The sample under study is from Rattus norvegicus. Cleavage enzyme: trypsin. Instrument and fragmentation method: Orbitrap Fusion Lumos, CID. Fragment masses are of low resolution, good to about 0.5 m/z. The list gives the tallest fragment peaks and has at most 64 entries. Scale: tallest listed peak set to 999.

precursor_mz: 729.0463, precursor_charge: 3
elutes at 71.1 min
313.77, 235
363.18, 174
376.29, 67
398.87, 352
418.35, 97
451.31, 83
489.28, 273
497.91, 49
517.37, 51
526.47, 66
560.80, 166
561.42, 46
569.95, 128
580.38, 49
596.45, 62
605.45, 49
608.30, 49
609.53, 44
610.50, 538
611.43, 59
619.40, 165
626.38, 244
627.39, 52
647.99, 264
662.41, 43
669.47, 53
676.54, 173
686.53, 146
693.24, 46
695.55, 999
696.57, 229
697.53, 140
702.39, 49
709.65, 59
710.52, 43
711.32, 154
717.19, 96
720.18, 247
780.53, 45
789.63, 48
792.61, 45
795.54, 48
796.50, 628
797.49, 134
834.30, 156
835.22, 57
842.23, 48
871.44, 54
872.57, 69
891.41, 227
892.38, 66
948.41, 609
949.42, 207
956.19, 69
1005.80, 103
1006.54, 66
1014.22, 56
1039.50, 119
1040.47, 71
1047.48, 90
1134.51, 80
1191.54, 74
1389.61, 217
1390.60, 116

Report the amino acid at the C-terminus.
Arginine, written R.

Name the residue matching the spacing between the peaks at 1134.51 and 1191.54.
The residue matching the gap of 57.03 is glycine (G), residue mass 57.02.

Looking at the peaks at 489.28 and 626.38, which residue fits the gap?
The spacing of 137.10 matches histidine (H), whose residue mass is 137.06.

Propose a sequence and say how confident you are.
1) (tmtpro)-ALHVAPTGSVGGPEC(cam)C(cam)LR | confident

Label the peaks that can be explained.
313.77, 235 b3^2
363.18, 174 b4^2
376.29, 67 b1
398.87, 352 b5^2
418.35, 97 n/a
451.31, 83 n/a
489.28, 273 b2
497.91, 49 b7^2
517.37, 51 n/a
526.47, 66 b8^2
560.80, 166 n/a
561.42, 46 n/a
569.95, 128 b9^2
580.38, 49 n/a
596.45, 62 y11^2
605.45, 49 n/a
608.30, 49 y4
609.53, 44 n/a
610.50, 538 b10-H2O^2
611.43, 59 n/a
619.40, 165 b10^2
626.38, 244 b3
627.39, 52 b3 M+1
647.99, 264 b11^2
662.41, 43 n/a
669.47, 53 n/a
676.54, 173 b12^2
686.53, 146 y13-H2O^2
693.24, 46 n/a
695.55, 999 y13^2
696.57, 229 n/a
697.53, 140 n/a
702.39, 49 n/a
709.65, 59 n/a
710.52, 43 n/a
711.32, 154 n/a
717.19, 96 n/a
720.18, 247 y5-NH3
780.53, 45 n/a
789.63, 48 b14^2
792.61, 45 n/a
795.54, 48 n/a
796.50, 628 b5
797.49, 134 b5 M+1
834.30, 156 y6
835.22, 57 y6 M+1
842.23, 48 n/a
871.44, 54 n/a
872.57, 69 n/a
891.41, 227 y7
892.38, 66 y7 M+1
948.41, 609 y8
949.42, 207 n/a
956.19, 69 n/a
1005.80, 103 b17^2
1006.54, 66 n/a
1014.22, 56 n/a
1039.50, 119 n/a
1040.47, 71 n/a
1047.48, 90 y9
1134.51, 80 y10
1191.54, 74 y11
1389.61, 217 y13
1390.60, 116 y13 M+1

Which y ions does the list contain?
y4, y6, y7, y8, y9, y10, y11 and y13.

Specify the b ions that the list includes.
b1, b2, b3, b4, b5, b7, b8, b9, b10, b11, b12, b14 and b17.